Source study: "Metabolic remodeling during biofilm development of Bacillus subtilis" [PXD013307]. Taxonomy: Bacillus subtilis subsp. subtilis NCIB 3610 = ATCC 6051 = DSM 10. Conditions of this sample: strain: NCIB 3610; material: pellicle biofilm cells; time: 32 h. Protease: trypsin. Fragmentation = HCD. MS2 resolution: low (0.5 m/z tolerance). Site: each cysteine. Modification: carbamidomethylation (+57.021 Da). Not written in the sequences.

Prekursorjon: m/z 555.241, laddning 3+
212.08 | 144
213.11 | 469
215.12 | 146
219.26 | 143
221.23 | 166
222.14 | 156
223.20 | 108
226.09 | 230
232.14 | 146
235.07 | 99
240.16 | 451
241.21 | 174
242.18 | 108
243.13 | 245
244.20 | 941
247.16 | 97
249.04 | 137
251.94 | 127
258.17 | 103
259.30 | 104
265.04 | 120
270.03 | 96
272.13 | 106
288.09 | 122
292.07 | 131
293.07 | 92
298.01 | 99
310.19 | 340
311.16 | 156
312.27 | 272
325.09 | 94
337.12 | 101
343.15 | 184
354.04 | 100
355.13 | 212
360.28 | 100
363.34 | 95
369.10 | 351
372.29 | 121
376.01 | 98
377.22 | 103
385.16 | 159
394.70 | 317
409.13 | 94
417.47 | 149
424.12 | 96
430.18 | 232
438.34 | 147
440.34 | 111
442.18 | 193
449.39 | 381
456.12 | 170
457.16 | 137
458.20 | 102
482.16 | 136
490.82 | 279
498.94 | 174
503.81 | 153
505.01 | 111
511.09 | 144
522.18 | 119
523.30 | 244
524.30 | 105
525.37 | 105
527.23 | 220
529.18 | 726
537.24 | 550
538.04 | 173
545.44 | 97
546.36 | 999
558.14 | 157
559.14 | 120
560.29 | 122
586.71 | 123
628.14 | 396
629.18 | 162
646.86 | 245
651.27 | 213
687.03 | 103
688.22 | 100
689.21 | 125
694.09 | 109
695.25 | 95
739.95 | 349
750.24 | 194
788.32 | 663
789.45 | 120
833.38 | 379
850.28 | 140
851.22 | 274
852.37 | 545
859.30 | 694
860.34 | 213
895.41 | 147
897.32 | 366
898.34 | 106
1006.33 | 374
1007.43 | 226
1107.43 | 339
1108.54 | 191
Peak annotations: 312.27 = y2, 369.10 = y3, 529.18 = y4, 628.14 = y5, 788.32 = y6, 859.30 = y7, 1006.33 = y8, 503.81 = y8++, 1107.43 = y9, 646.86 = y11++, 739.95 = y13++, 243.13 = b3, 355.13 = b4-NH3, 215.12 = a3 or b5++, 629.18 = y5 13C, 789.45 = y6 13C, 860.34 = y7 13C, 1007.43 = y8 13C, 1108.54 = y9 13C
Peptide matches:
1) GQGEGQTFACVCGHR 99%
PTMs: only the fixed ones | Elemental formula: C66H102N24O23S2 | Calculated mass: 1662.6991 Da | Bonds covered: 11 of 14 | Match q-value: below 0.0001 | Observed mass: 1662.701 Da